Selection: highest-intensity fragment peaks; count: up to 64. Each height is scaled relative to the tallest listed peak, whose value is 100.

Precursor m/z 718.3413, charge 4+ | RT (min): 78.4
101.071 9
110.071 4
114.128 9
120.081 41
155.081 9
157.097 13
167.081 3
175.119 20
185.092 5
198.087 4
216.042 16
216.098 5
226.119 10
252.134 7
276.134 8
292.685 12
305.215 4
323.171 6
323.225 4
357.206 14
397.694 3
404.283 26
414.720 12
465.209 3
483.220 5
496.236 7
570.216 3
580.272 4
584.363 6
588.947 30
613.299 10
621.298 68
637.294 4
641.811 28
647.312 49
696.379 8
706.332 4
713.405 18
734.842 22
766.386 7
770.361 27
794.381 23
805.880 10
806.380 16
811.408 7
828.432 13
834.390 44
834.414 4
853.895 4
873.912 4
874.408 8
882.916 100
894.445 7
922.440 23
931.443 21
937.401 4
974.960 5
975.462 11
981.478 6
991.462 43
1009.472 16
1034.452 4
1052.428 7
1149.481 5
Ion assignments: y19(2+) 882.916; y20(3+) 621.298; b2 647.312; y18(2+) 834.390; b5-18 991.462; imm(F) 120.081; y19(3+) 588.947; y13(2+) 641.811; y16(2+) 770.361; b1 404.283; b4 922.440; b3 794.381; y15(2+) 734.842; y20(2+) 931.443; y1 175.119; y6 713.405; imm(Y(ph)) 216.042; b5 1009.472; y17(2+) iso1 806.380; y6(2+) 357.206; y7 828.432; internal SP-28 157.097; y7(2+) 414.720; y5(2+) 292.685; y21(2+) iso1 975.462; y17(2+) 805.880; y12(2+) 613.299; internal PGA 226.119; internal PG 155.081; imm(Q) 101.071; y19-17(2+) 874.408; internal FQ 276.134; y6-17 696.379; a4 894.445; internal PPG 252.134; y7-17 811.408; a3 766.386; a5 981.478; internal PPGA 323.171; y5 584.363; internal PGAAGE 483.220; y21(2+) 974.960; internal SP 185.092; internal QS 216.098; whole tag 305.215; internal QS-18 198.087; y19-18(2+) 873.912; y14(2+) 706.332; internal SP-18 167.081
Matches:
1. [+304.2071]-VY[+79.9663]FQSPPGAAGEGPGGADDEGPVRR - almost certain
Modified residues: a TMTpro tag on the N-terminus and phosphorylation on Y2 | Formula: C115[13C]7H186N33[15N]2O43P | Calculated mass: 2869.3357 Da | Precursor mass error: +0.1 ppm | Protein: Protein phosphatase 1 regulatory subunit 14B (PPP1R14B, Q96C90) | Protein positions: 28-52 | Species: Homo sapiens | Precursor neutral mass: 2869.336 Da

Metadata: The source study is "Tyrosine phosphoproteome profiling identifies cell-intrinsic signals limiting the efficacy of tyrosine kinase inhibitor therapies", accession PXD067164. The sample comes from Homo sapiens. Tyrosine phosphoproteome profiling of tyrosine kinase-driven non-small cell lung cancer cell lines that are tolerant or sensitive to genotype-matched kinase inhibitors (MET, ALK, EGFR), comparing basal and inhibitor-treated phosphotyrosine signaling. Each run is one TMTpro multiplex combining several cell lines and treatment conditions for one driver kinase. Recorded for this sample: material: cultured cancer cells; medium: RPMI-1640 with 10% FBS; extract: phosphotyrosine peptide immunoprecipitation then Fe-NTA enrichment. Cleaved with trypsin. Precursors were fragmented using HCD; instrument: Orbitrap Exploris 480.